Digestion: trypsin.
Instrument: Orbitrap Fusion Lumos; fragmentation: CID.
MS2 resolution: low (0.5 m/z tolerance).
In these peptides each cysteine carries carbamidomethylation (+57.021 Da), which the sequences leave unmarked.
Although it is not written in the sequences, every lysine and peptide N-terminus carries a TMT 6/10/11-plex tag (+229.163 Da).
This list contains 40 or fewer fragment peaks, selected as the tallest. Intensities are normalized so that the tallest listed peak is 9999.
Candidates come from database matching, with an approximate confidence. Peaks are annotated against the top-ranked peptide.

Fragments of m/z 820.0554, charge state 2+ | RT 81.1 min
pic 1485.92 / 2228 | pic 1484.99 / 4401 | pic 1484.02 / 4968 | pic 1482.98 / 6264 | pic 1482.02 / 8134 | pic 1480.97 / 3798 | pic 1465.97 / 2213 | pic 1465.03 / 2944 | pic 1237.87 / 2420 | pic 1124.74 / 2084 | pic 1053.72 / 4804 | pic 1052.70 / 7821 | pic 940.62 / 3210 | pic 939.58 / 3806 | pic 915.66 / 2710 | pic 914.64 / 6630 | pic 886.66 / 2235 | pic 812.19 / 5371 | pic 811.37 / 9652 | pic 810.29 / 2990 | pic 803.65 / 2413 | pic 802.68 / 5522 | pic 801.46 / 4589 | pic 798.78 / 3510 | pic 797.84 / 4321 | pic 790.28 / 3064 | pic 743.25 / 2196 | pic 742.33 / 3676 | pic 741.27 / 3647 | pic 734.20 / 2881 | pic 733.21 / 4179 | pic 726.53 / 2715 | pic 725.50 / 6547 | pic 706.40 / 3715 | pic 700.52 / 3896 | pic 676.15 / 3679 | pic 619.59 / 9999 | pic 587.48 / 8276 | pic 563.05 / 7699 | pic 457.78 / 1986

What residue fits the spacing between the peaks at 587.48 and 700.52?
Gap of 113.04 observed, consistent with residue mass 113.08 for leucine or isoleucine (L/I).

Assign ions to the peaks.
ion	m/z
b7++	619.59
parent-H2O++	811.37
b1	587.48
y9	1052.70
b6++	563.05
b4	914.64
y6	725.50
y9 13C	1053.72
b3	801.46
b9++	733.21
b2	700.52
y8	939.58
b8++	676.15
b9	1465.03
y6 13C	726.53
b4 13C	915.66
b7	1237.87
a4	886.66
b9 13C	1465.97
b6	1124.74

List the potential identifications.
KITLPLLLNR - 99%

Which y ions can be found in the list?
y6, y8 and y9.

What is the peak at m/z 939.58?
m/z 939.58, ion y8, the last 8 residues (TLPLLLNR), charge 1+.